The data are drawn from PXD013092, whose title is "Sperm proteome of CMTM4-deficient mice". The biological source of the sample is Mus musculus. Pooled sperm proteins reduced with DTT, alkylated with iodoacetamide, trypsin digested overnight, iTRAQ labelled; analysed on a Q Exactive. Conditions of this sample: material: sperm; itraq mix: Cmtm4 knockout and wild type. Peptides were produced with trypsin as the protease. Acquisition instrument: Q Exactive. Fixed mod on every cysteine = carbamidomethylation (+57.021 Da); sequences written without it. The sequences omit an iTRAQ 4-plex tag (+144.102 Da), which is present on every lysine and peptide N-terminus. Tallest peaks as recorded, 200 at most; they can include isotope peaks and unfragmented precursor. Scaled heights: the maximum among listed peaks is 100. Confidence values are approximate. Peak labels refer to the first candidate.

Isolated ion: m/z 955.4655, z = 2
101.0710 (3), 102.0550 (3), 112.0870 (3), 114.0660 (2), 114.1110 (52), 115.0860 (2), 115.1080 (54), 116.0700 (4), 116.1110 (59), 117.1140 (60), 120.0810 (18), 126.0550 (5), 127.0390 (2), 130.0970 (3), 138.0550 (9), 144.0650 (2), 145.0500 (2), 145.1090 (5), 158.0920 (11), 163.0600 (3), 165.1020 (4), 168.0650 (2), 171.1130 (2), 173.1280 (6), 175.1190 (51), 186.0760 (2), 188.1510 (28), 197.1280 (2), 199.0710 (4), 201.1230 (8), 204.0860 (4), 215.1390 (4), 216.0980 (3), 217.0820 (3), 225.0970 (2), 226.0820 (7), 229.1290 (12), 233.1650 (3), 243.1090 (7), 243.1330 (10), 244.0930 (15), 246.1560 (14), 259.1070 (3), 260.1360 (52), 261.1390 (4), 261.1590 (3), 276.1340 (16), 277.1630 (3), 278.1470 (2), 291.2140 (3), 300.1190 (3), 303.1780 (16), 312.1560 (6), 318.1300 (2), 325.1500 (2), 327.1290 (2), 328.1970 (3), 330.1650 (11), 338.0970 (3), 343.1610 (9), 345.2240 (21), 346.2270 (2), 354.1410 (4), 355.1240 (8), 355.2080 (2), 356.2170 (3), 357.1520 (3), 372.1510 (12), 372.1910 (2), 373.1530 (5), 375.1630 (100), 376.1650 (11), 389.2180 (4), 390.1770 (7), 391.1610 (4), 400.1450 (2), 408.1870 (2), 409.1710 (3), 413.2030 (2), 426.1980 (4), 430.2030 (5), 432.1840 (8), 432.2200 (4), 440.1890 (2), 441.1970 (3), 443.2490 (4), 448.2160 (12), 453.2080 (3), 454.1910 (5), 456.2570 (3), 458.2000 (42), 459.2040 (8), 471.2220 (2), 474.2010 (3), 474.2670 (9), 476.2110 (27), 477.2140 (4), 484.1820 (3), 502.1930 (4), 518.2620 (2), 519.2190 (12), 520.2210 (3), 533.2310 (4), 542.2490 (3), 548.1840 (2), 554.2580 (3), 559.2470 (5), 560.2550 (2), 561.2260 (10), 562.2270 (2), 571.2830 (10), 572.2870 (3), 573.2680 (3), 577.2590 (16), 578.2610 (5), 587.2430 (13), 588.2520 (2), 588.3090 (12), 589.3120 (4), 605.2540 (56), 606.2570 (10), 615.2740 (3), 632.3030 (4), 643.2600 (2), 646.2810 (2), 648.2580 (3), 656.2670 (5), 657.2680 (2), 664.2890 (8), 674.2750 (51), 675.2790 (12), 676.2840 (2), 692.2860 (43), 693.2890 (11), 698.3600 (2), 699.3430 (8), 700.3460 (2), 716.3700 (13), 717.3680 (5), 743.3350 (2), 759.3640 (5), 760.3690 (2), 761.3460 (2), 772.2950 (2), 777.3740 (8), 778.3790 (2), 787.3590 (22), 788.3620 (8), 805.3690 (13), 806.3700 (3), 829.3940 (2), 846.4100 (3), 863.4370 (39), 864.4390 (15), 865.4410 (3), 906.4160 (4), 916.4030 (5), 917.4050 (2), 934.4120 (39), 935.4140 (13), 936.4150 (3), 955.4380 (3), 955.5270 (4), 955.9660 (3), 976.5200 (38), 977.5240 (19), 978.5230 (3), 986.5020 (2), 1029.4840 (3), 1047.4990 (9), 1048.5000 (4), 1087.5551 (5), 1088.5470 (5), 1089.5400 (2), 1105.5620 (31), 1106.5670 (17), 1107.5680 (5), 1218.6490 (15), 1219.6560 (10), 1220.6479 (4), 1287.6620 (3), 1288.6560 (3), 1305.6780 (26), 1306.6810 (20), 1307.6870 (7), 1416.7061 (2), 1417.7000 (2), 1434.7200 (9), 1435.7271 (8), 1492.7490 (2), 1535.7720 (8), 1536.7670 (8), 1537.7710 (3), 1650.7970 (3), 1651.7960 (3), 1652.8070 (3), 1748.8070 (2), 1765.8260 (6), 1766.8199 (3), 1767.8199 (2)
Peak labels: Q immonium (101.0710) | E immonium (102.0550) | R-NH3 immonium (112.0870) | reporter (114.1110) | reporter (115.1080) | reporter (116.1110) | reporter (117.1140) | F immonium (120.0810) | whole tag (145.1090) | y1-NH3 (158.0920) | int VA (171.1130) | int SL-CO (173.1280) | y1 (175.1190) | int DT-H2O (199.0710) | int SL (201.1230) | int LE-CO (215.1390) | int NE-CO (216.0980) | int DT (217.0820) | int NE-H2O (226.0820) | y2-NH3 (229.1290) | int IF-CO (233.1650) | int QN (243.1090) | int LE (243.1330) | int NE (244.0930) | y2 (246.1560) | b1 (260.1360) | b1 isotope (261.1390) | int IF (261.1590) | int FQ (276.1340) | int TES-H2O (300.1190) | int ESL-H2O (312.1560) | int TES (318.1300) | int NEV-H2O (325.1500) | y3-NH3 (328.1970) | int ESL (330.1650) | int NEV (343.1610) | y3 (345.2240) | y3 isotope (346.2270) | int QNE-H2O (354.1410) | int LEI (356.2170) | b2-H2O (357.1520) | int QNE (372.1510) | int QNE isotope (373.1530) | b2 (375.1630) | b2 isotope (376.1650) | int IFQ (389.2180) | int FQN (390.1770) | y7++ (432.2200) | int SLEI (443.2490) | a3 (448.2160) | y4-H2O (456.2570) | b3-H2O (458.2000) | b3-H2O isotope (459.2040) | int QNEV (471.2220) | y4 (474.2670) | b3 (476.2110) | b3 isotope (477.2140) | int EIFQ (518.2620) | int FQNE (519.2190) | int FQNE isotope (520.2210) | y5-NH3 (571.2830) | y5-NH3 isotope (572.2870) | a4 (577.2590) | a4 isotope (578.2610) | b4-H2O (587.2430) | b4-H2O isotope (588.2520) | y5 (588.3090) | y5 isotope (589.3120) | b4 (605.2540) | b4 isotope (606.2570) | a5 (664.2890) | b5-H2O (674.2750) | b5-H2O isotope (675.2790) | b5-H2O 2nd isotope (676.2840) | b5 (692.2860) | b5 isotope (693.2890) | y6-H2O (698.3600) | y6-NH3 (699.3430) | y6-NH3 isotope (700.3460) | y6 (716.3700) | y6 isotope (717.3680) | a6 (777.3740) | a6 isotope (778.3790) | b6-H2O (787.3590) | b6-H2O isotope (788.3620) | b6 (805.3690) | b6 isotope (806.3700) | y7-NH3 (846.4100) | y7 (863.4370) | y7 isotope (864.4390) | y7 2nd isotope (865.4410) | a7 (906.4160) | b7-H2O (916.4030) | b7-H2O isotope (917.4050) | b7 (934.4120) | b7 isotope (935.4140) | b7 2nd isotope (936.4150) | y8 (976.5200) | y8 isotope (977.5240) | y8 2nd isotope (978.5230) | b8-H2O (1029.4840) | b8 (1047.4990) | b8 isotope (1048.5000) | y9-H2O (1087.5551) | y9 (1105.5620) | y9 isotope (1106.5670) | y9 2nd isotope (1107.5680) | y10 (1218.6490) | y10 isotope (1219.6560) | y11-H2O (1287.6620) | y11-NH3 (1288.6560) | y11 (1305.6780) | y11 isotope (1306.6810) | y11 2nd isotope (1307.6870) | y12-H2O (1416.7061) | y12-NH3 (1417.7000) | y12 (1434.7200) | y12 isotope (1435.7271) | y13 (1535.7720) | y13 isotope (1536.7670) | y13 2nd isotope (1537.7710) | y14 (1650.7970) | y14 isotope (1651.7960) | y14 2nd isotope (1652.8070)
Putative IDs: {"DDTESLEIFQNEVAR": "99%"}
Mods: only the fixed ones; Molecular formula: C78[13C]3H128N21[15N]O31; Calculated mass: 1908.9187 Da; Precursor error: -1.2 ppm; Matched intensity: 85%; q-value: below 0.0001; Taxon: Mus musculus; Observed mass: 1908.916 Da; Stretches of unproven order: none